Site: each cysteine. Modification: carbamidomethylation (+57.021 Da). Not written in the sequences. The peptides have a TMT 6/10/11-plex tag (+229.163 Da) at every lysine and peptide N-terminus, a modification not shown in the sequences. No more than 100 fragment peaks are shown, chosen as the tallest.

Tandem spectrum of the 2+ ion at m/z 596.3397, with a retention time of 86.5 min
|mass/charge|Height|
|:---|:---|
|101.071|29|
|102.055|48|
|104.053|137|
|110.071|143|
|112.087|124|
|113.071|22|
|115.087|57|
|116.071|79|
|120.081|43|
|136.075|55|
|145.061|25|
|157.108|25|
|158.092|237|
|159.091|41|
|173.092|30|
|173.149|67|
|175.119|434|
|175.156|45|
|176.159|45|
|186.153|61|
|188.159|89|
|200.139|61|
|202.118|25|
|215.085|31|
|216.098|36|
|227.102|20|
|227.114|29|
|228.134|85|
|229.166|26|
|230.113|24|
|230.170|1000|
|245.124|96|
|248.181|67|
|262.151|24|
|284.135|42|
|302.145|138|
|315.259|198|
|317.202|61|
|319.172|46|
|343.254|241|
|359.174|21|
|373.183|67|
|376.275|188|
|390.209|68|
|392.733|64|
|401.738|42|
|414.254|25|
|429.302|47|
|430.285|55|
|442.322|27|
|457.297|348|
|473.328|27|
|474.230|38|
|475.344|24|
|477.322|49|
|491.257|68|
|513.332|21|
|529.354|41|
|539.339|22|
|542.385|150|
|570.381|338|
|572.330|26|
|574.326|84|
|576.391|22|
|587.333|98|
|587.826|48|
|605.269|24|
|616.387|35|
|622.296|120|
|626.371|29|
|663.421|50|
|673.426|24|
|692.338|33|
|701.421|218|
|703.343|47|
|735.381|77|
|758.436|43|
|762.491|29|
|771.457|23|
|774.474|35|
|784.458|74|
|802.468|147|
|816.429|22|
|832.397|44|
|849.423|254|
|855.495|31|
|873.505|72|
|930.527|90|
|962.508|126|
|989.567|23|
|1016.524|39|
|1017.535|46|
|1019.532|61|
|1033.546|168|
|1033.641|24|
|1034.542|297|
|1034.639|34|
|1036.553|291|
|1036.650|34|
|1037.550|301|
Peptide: LNIMTAGSR, high
Modifications: only the fixed ones; Share of listed intensity explained: 60%; Backbone bonds with an ion: 8 of 8; Protein: Catalase (Cat, P24270); Organism: Mus musculus
Annotated peaks:
- M immonium, 104.053
- R-NH3 immonium, 112.087
- int. GS, 145.061
- y1-H2O, 157.108
- y1-NH3, 158.092
- int. TA, 173.092
- y1, 175.119
- int. NI-CO, 200.139
- int. AGS, 216.098
- int. NI, 228.134
- int. TAG, 230.113
- intact tag, 230.170
- y2-NH3, 245.124
- y2, 262.151
- y3-NH3, 302.145
- a1, 315.259
- y3, 319.172
- b1, 343.254
- int. NIM, 359.174
- y4-NH3, 373.183
- y4, 390.209
- a2, 429.302
- b2, 457.297
- y5-NH3, 474.230
- y5, 491.257
- a3, 542.385
- b3, 570.381
- precursor-H2O++, 587.333
- precursor-NH3++, 587.826
- y6-NH3, 605.269
- y6, 622.296
- a4, 673.426
- b4, 701.421
- y7, 735.381
- a5, 774.474
- b5-H2O, 784.458
- b5, 802.468
- y8-NH3, 832.397
- y8, 849.423
- b6-H2O, 855.495
- b6, 873.505
- b7, 930.527

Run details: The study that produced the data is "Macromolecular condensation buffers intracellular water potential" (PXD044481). The sample analysed here came from Mus musculus. Sample conditions: material: primary lung fibroblasts; tmt channels: control, hypoosmotic, hyperosmotic, low temperature, high temperature (duplicates) mixed in one run. Peptides were generated by digestion with trypsin. The mass spectrometer used was Q Exactive, with HCD as the fragmentation method.